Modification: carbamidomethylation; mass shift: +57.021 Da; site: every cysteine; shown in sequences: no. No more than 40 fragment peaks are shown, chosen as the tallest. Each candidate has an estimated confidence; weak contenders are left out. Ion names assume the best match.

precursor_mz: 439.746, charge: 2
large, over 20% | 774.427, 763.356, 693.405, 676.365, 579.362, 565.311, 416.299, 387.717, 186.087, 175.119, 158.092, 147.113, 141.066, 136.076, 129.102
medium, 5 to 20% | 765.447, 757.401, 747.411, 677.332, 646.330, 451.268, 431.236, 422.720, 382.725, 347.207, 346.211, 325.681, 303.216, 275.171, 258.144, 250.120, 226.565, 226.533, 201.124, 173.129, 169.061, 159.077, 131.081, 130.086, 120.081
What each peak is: 147.113 [y1], 303.216 [y2], 416.299 [y3], 579.362 [y4], 693.405 [y5], 347.207 [y5 2+], 382.725 [y6 2+], 186.087 [b2], 129.102 [y1-H2O], 130.086 [y1-NH3], 747.411 [y6-NH3], 169.061 [b2-NH3], 158.092 [a2], 431.236 [precursor-NH3 2+], 136.076 [immonium Y]
Matches: {"NANYLRK": "99%"}
Calculated monoisotopic mass: 877.4770 Da
Share of listed intensity explained: 55%
Bonds covered: 6 of 6
Source protein: Probable glycine dehydrogenase (decarboxylating) subunit 2 (gcvPB, H9UCE6)
Species: Fervidobacterium pennivorans
Specificity: one end was not made by the enzyme

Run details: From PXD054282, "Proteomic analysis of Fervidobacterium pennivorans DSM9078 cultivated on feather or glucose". Source organism: Fervidobacterium pennivorans DSM 9078. Recorded for this sample: strain: DSM 9078; genome: CP003260. Digestion of the proteins employed trypsin. Instrument of acquisition: Orbitrap Exploris 480.